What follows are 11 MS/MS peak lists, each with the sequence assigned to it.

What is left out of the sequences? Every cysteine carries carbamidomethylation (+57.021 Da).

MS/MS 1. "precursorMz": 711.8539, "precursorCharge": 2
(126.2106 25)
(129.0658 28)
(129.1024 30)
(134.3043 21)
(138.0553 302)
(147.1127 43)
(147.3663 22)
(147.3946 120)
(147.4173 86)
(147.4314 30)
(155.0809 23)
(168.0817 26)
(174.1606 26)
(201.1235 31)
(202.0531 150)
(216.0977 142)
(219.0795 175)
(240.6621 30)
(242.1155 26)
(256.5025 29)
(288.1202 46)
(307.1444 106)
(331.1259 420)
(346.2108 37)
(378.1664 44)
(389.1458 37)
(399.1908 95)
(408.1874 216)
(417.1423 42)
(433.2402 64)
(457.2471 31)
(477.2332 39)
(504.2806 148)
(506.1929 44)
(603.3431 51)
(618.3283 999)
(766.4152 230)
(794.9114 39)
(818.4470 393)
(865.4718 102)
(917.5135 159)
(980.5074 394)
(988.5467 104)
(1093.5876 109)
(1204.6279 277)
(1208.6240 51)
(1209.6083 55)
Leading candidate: AM[Oxidation]SEAVSIPITCK - 99%
Modifications: oxidation on M2; Calculated mass: 1421.6894 Da; Bond coverage: 8 of 12; Taxon: Trichoplusia ni; Order taken from the database: A1-M2, S3-E4, S7-I8, P9-I10
Peak identities: y1-H2O = 129.1024; y1 = 147.1127; b2-CH4SO = 155.0809; int SI = 201.1235; b2 = 219.0795; b3-CH4SO = 242.1155; int SEA = 288.1202; y2 = 307.1444; y3 = 408.1874; b4-H2O = 417.1423; b5 = 506.1929; y5 = 618.3283; y7 = 818.4470; y8 = 917.5135; y9 = 988.5467; y11 = 1204.6279

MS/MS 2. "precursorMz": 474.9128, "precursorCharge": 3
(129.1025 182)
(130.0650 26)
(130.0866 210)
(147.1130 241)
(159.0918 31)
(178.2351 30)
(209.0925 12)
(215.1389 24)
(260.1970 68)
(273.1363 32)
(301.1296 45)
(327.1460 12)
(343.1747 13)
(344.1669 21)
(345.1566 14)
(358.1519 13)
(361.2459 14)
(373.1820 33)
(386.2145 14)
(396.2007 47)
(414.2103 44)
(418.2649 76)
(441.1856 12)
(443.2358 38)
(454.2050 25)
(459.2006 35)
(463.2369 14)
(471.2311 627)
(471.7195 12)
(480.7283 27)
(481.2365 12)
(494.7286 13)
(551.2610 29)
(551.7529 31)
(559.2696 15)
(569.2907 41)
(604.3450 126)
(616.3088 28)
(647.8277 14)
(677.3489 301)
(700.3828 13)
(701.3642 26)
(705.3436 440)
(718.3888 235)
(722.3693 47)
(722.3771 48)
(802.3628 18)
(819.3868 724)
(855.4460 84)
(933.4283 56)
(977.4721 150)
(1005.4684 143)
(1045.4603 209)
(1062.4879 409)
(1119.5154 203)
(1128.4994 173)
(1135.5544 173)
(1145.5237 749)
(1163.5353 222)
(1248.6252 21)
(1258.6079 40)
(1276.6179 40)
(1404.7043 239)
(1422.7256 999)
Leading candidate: REGAGPHNWGTLK - 99%
Modifications: none; Calculated mass: 1421.7164 Da; Bond coverage: 11 of 12; Order taken from the database: R1-E2
Peak identities: y1-H2O = 129.1025; y1-NH3 = 130.0866; y1 = 147.1130; imm. W = 159.0918; int TL = 215.1389; y2 = 260.1970; int NW-CO = 273.1363; int NW = 301.1296; int WGT-H2O = 327.1460; b3 = 343.1747; b7-H2O^2 = 344.1669; int WGT = 345.1566; int NWG = 358.1519; y3 = 361.2459; a4 = 386.2145; b4-H2O = 396.2007; b4 = 414.2103; y4 = 418.2649; a5 = 443.2358; b5-NH3 = 454.2050; int NWGT = 459.2006; b5 = 471.2311; b9-NH3^2 = 494.7286; b6-NH3 = 551.2610; y11^2 = 569.2907; y5 = 604.3450; a7 = 677.3489; y6-H2O = 700.3828; y6-NH3 = 701.3642; b7 = 705.3436; y6 = 718.3888; b8-NH3 = 802.3628; b8 = 819.3868; y7 = 855.4460; a9 = 977.4721; b9 = 1005.4684; b10-NH3 = 1045.4603; b10 = 1062.4879; b11-H2O = 1145.5237; b11 = 1163.5353; a12 = 1248.6252; b12-H2O = 1258.6079; b12 = 1276.6179; precursor = 1422.7256

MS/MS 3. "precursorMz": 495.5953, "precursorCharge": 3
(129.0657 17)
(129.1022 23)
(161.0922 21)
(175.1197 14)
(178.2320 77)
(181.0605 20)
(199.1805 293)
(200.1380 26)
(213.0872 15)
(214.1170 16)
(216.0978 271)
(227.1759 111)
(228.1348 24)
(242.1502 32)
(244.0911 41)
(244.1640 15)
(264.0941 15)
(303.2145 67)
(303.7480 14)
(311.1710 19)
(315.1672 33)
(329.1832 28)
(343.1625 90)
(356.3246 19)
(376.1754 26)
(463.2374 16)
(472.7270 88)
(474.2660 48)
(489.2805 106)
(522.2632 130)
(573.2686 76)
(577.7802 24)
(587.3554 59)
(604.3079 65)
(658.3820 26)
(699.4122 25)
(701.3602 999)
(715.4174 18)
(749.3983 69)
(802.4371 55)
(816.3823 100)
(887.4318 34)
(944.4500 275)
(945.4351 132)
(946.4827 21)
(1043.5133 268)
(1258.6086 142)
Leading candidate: ILSQVGADPDADRK - 99%
Modifications: none; Calculated mass: 1483.7631 Da; Bond coverage: 9 of 13; Order taken from the database: S3-Q4, A11-D12, R13-K14
Peak identities: int GA = 129.0657; y1-H2O = 129.1022; a2 = 199.1805; int DP = 213.0872; int SQ = 216.0978; b2 = 227.1759; int QV = 228.1348; y2 = 303.2145; int LSQ-H2O = 311.1710; int SQV = 315.1672; int LSQ = 329.1832; int VGAD = 343.1625; y9^2 = 472.7270; y4 = 489.2805; y10^2 = 522.2632; y11-NH3^2 = 577.7802; y5 = 604.3079; y6 = 701.3602; y7 = 816.3823; y8 = 887.4318; y9 = 944.4500; y10 = 1043.5133; y12 = 1258.6086

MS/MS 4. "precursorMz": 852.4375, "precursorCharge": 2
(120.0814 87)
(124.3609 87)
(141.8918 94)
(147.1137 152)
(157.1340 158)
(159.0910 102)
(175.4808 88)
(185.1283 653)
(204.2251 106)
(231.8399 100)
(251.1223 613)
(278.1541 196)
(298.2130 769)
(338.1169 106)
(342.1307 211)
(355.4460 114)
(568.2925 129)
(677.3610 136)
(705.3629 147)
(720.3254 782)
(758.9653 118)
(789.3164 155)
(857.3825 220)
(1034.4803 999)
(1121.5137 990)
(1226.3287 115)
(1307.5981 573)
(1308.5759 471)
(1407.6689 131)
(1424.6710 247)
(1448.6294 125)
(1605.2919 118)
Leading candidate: ALLVWSPTCDISDVK - 90%
Modifications: only the fixed ones; Calculated mass: 1702.8600 Da; Bond coverage: 6 of 14; Taxon: Trichoplusia ni; Order taken from the database: A1-L2, P7-V14
Peak identities: y1 = 147.1137; a2 = 157.1340; imm. W = 159.0910; b2 = 185.1283; b3 = 298.2130; y9 = 1034.4803; y10 = 1121.5137; y11 = 1307.5981

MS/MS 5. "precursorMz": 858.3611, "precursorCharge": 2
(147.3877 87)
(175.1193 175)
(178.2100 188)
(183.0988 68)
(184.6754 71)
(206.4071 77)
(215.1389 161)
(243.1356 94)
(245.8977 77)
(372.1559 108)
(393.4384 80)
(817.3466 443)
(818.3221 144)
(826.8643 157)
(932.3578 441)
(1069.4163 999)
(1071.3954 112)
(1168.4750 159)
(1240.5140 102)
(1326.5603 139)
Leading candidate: EIM[Oxidation]SAVHDCGYFDR - 90%
Modifications: oxidation on M3; Calculated mass: 1714.7079 Da; Bond coverage: 6 of 13; Taxon: Trichoplusia ni; Order taken from the database: E1-I2, S4-A5, D8-D13
Peak identities: y1 = 175.1193; a2 = 215.1389; b2 = 243.1356; b3-H2O = 372.1559; y7 = 932.3578; y8 = 1069.4163; y9 = 1168.4750; y11 = 1326.5603

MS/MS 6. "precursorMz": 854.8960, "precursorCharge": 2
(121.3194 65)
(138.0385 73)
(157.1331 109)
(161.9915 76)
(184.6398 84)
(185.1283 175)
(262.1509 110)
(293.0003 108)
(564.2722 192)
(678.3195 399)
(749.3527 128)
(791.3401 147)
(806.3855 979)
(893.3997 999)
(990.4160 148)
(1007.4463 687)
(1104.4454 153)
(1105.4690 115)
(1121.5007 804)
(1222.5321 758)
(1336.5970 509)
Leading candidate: LASTNTNNSGANSNTSR - 99%
Modifications: none; Calculated mass: 1707.7772 Da; Bond coverage: 11 of 16; Taxon: Trichoplusia ni; Order taken from the database: L1-A2, S3-T4, S13-T15, S16-R17
Peak identities: a2 = 157.1331; b2 = 185.1283; y2 = 262.1509; y5 = 564.2722; y6 = 678.3195; y7 = 749.3527; y8 = 806.3855; y9 = 893.3997; y10-NH3 = 990.4160; y10 = 1007.4463; y11-NH3 = 1104.4454; y11 = 1121.5007; y12 = 1222.5321; y13 = 1336.5970

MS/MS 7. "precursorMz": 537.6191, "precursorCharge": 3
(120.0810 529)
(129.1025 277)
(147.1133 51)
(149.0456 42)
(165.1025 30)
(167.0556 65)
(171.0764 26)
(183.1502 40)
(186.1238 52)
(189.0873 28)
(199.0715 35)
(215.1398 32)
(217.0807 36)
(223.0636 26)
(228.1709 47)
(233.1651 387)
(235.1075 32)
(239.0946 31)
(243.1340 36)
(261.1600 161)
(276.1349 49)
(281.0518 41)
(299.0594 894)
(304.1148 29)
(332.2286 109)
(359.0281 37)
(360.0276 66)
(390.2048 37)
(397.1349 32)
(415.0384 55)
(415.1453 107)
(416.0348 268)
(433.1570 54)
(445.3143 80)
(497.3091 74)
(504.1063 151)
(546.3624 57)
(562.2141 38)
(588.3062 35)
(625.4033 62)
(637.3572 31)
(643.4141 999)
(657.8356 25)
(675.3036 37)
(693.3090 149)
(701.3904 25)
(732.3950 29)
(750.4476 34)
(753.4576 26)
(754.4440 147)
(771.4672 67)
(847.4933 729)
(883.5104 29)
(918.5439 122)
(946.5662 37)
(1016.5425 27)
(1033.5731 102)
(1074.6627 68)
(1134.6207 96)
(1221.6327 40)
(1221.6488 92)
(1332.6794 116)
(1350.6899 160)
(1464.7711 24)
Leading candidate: FLESTDFQPTIGKK - 99%
Modifications: none; Calculated mass: 1609.8352 Da; Bond coverage: 12 of 13; Order taken from the database: G12-K13
Peak identities: imm. F = 120.0810; y1-H2O = 129.1025; y1 = 147.1133; int ST-H2O = 171.0764; int GK = 186.1238; int ST = 189.0873; int ES-H2O = 199.0715; int TI = 215.1398; int ES = 217.0807; a2 = 233.1651; int LE = 243.1340; b2 = 261.1600; int FQ = 276.1349; int STD = 304.1148; y3 = 332.2286; b3 = 390.2048; int ESTD = 433.1570; y4 = 445.3143; int PTIGK = 497.3091; y5 = 546.3624; y6-H2O = 625.4033; y6 = 643.4141; b6-H2O = 675.3036; b6 = 693.3090; y13^2 = 732.3950; y7-H2O = 753.4576; y7-NH3 = 754.4440; y7 = 771.4672; y8 = 918.5439; y9-NH3 = 1016.5425; y9 = 1033.5731; y10 = 1134.6207; y11 = 1221.6488; y12-H2O = 1332.6794; y12 = 1350.6899

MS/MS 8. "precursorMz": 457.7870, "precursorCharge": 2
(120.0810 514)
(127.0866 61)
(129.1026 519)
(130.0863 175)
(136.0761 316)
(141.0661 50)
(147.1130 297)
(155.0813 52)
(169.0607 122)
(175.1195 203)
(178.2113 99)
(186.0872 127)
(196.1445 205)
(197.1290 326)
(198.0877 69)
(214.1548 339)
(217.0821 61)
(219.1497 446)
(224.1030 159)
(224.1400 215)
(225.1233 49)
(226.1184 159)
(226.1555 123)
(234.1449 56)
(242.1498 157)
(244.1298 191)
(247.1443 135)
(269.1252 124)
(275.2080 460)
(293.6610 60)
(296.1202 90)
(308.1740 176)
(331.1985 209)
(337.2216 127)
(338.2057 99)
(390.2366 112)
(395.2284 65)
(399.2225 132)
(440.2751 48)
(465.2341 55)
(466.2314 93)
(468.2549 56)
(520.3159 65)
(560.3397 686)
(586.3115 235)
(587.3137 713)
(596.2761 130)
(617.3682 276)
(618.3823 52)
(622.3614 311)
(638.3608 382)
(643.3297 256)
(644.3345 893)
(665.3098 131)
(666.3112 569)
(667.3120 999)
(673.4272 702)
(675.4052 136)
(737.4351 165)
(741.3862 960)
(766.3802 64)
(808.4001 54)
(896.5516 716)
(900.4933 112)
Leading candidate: QLLGIDKK - 95%
Modifications: none; Calculated mass: 913.5597 Da; Bond coverage: 5 of 7; Order taken from the database: Q1-L2, G4-I5
Peak identities: y1-H2O = 129.1026; y1-NH3 = 130.0863; y1 = 147.1130; a2 = 214.1548; b2-H2O = 224.1400; b2-NH3 = 225.1233; b2 = 242.1498; y2 = 275.2080; y6^2 = 337.2216; b3-NH3 = 338.2057; y3 = 390.2366; b4-NH3 = 395.2284; int LGID = 399.2225; y5 = 560.3397; b6-H2O = 622.3614; y6 = 673.4272

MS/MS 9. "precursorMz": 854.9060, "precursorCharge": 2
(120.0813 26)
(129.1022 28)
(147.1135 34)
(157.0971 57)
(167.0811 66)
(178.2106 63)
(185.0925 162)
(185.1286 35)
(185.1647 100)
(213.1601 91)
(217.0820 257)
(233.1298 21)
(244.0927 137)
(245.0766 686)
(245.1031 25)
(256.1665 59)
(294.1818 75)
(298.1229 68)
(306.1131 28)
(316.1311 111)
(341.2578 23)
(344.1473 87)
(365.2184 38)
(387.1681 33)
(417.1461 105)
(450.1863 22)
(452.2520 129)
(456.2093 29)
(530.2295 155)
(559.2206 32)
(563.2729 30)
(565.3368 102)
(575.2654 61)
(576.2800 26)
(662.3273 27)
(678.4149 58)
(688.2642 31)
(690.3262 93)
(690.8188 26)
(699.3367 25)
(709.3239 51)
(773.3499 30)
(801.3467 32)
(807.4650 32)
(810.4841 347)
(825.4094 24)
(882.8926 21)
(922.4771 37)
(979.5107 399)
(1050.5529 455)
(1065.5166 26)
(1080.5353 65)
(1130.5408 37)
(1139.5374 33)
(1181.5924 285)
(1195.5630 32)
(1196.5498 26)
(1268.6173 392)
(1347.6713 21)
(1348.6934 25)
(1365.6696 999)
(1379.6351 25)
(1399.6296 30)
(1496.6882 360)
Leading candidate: DEVPSMAGDELLSAFK - 99%
Modifications: none; Calculated mass: 1707.8026 Da; Bond coverage: 14 of 15; Taxon: Trichoplusia ni; Order taken from the database: D1-E2
Peak identities: imm. F = 120.0813; y1-H2O = 129.1022; y1 = 147.1135; int PS-CO = 157.0971; int PS-H2O = 167.0811; int PS = 185.0925; a2 = 217.0820; int AGD = 244.0927; b2 = 245.0766; y2 = 294.1818; int PSM-H2O = 298.1229; int PSM = 316.1311; b3 = 344.1473; y3 = 365.2184; int PSMA = 387.1681; y4 = 452.2520; int PSMAGD = 559.2206; y5 = 565.3368; y6 = 678.4149; y7 = 807.4650; y8 = 922.4771; y9 = 979.5107; y10 = 1050.5529; y11 = 1181.5924; y12 = 1268.6173; y13-H2O = 1347.6713; y13 = 1365.6696

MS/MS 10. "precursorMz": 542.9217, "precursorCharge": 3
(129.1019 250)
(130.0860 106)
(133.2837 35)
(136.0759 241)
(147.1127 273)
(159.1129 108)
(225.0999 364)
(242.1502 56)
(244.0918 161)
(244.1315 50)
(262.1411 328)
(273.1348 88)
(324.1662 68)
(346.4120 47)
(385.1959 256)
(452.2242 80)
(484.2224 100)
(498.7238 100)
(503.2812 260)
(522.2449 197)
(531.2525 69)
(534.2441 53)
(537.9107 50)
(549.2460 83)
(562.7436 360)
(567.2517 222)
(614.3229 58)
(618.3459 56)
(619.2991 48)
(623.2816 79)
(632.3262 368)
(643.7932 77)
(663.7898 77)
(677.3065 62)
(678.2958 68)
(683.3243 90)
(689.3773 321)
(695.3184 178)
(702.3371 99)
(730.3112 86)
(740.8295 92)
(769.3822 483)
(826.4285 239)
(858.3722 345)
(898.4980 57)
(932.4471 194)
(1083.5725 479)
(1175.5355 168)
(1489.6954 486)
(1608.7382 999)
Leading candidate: HSVQDQYHELQDK - 99%
Modifications: none; Calculated mass: 1625.7434 Da; Bond coverage: 11 of 12; Taxon: Trichoplusia ni; Order taken from the database: L10-Q11
Peak identities: y1-H2O = 129.1019; y1-NH3 = 130.0860; imm. Y = 136.0759; y1 = 147.1127; b2 = 225.0999; int LQ = 242.1502; int QD = 244.0918; y2-H2O = 244.1315; y2 = 262.1411; b3 = 324.1662; y6^2 = 385.1959; b4 = 452.2242; y4 = 503.2812; y8-NH3^2 = 522.2449; b5-H2O = 549.2460; b9^2 = 562.7436; b5 = 567.2517; y5-H2O = 614.3229; y5 = 632.3262; y10-NH3^2 = 643.7932; b6-H2O = 677.3065; b6-NH3 = 678.2958; b11^2 = 683.3243; b6 = 695.3184; b12^2 = 740.8295; y6 = 769.3822; b7 = 858.3722; y7 = 932.4471; y9 = 1175.5355; y12 = 1489.6954

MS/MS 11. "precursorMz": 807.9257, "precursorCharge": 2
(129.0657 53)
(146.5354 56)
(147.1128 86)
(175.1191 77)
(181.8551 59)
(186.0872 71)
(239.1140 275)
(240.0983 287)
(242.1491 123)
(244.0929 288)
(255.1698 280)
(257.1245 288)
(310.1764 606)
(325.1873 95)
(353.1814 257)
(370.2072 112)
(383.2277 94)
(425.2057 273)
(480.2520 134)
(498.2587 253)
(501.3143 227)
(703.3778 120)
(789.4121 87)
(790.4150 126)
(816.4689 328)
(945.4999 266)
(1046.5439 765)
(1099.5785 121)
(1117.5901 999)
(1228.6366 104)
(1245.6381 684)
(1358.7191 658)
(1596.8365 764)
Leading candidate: QQLQATELSDAALAR - 99%
Modifications: none; Calculated mass: 1613.8373 Da; Bond coverage: 9 of 14; Taxon: Trichoplusia ni; Order taken from the database: S9-D10, A11-A14
Peak identities: y1 = 175.1191; b2-H2O = 239.1140; b2-NH3 = 240.0983; int QL = 242.1491; b2 = 257.1245; b3-NH3 = 353.1814; b3 = 370.2072; b4-H2O = 480.2520; b4 = 498.2587; y5 = 501.3143; y7 = 703.3778; y8 = 816.4689; y9 = 945.4999; y10 = 1046.5439; y11-H2O = 1099.5785; y11 = 1117.5901; y12-NH3 = 1228.6366; y12 = 1245.6381; y13 = 1358.7191

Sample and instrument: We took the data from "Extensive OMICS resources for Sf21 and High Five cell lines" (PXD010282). The study covers Spodoptera frugiperda and Trichoplusia ni. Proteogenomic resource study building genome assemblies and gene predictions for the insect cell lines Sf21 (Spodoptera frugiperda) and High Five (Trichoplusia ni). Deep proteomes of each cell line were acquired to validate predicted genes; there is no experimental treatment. The digest was prepared with trypsin. Fragment peaks have been charge-reduced to 1+ wherever their charge could be determined.